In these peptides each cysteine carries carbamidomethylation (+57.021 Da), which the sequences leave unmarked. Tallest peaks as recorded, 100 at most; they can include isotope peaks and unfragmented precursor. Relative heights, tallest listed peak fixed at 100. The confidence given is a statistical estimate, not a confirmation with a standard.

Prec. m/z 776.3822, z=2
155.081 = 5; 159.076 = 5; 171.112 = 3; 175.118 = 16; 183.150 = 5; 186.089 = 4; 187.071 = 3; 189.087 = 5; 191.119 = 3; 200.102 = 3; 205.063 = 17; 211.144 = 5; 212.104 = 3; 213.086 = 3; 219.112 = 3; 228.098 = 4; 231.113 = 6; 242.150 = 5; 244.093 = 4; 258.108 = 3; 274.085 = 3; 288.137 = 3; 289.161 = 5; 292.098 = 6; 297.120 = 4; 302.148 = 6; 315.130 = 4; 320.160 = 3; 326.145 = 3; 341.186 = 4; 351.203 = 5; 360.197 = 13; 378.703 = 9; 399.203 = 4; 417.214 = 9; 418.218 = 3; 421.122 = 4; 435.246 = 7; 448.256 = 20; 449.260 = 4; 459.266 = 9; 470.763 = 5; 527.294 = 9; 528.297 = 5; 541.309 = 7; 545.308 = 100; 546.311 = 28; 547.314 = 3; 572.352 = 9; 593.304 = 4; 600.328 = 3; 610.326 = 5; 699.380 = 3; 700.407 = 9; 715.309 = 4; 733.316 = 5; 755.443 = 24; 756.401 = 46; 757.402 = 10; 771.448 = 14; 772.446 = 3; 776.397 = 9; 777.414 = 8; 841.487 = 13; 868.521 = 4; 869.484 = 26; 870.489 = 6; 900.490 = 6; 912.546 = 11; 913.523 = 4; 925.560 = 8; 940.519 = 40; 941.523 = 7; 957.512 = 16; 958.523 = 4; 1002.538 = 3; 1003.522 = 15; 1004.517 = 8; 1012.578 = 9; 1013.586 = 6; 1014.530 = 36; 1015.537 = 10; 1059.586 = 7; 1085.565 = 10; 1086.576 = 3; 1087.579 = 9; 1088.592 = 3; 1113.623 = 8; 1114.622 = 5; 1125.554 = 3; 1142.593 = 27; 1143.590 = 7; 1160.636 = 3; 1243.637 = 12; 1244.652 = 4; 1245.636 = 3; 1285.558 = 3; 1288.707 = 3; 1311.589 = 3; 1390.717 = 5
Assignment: M(ox)GSM(ox)TSGLPLPPGFK
Certainty: 99%
Modified residues: oxidation on M1 and oxidation on M4
Bond coverage: 10 of 14
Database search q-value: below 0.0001
Species: Cupriavidus metallidurans
Residues whose order the peaks leave open: M1-G2, P9-L10, G13-K15
Peak labels: y5 545.308, y5+i 546.311, y7 755.443, y4 448.256, b2 205.063, y12-NH3 1243.637, y10 1012.578, y9 925.560, y11 1113.623, y10+i 1013.586, internal PGF 302.148, b3 292.098, b8-CH4SO 733.316, y11+i 1114.622, y3 351.203, internal PPGF 399.203, b4-H2O 421.122, y12-NH3+i 1244.652, b3-CH4SO 228.098, y4+i 449.260, y8 868.521, b3-H2O 274.085, y5+2i 547.314

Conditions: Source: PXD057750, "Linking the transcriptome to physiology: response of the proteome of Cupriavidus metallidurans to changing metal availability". In terms of species, the sample is from Cupriavidus metallidurans CH34. Enzyme used for proteolysis: trypsin. The instrument in this experiment was Orbitrap Exploris 480; ions were fragmented by HCD.